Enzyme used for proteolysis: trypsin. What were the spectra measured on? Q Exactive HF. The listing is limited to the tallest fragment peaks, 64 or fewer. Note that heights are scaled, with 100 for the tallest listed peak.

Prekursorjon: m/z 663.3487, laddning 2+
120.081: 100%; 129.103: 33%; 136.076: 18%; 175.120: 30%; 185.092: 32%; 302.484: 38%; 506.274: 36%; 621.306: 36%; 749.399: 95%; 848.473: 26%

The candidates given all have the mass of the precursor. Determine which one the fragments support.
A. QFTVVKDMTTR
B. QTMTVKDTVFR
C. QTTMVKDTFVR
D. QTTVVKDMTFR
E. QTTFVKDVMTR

E

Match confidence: very strong, 99%
Labelled peaks: 120.08 -> imm F; 749.40 -> y6; 621.31 -> y5; 506.27 -> y4; 175.12 -> y1; 848.47 -> y7